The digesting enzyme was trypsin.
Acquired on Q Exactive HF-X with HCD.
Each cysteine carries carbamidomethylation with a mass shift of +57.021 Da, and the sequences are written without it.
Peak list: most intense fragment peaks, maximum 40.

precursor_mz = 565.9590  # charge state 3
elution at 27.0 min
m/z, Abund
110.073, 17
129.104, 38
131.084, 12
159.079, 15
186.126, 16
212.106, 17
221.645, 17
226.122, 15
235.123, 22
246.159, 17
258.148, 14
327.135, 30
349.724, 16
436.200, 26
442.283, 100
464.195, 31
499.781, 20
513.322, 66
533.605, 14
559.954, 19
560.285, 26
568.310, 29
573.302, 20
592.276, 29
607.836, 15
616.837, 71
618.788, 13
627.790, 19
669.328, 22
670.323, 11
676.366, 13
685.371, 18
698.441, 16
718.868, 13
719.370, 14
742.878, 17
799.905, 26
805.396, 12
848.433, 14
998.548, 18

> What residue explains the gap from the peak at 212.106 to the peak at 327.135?
Spacing 115.029 -> aspartate (D), residue mass 115.027.

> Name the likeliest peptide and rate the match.
PNDHPHGGGEGKAPIGR (high, 99%)

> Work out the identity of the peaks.
442.28 → y(4)
616.84 → y(13)^2+
513.32 → y(5)
464.20 → b(4)
327.14 → b(3)
592.28 → b(12)^2+
568.31 → y(12)^2+
560.29 → precursor-NH3^3+
436.20 → a(4)
799.91 → y(16)^2+
235.12 → HP internal
499.78 → y(11)^2+
627.79 → b(13)^2+
559.95 → precursor-H2O^3+
685.37 → y(14)^2+
998.55 → y(11)
742.88 → y(15)^2+
212.11 → b(2)
110.07 → imm(H)
221.65 → y(4)^2+
349.72 → y(7)^2+
698.44 → y(7)
186.13 → GK internal
607.84 → y(13)-H2O^2+
533.61 → y(16)^3+
848.43 → precursor^2+
676.37 → y(14)-H2O^2+
618.79 → b(13)-H2O^2+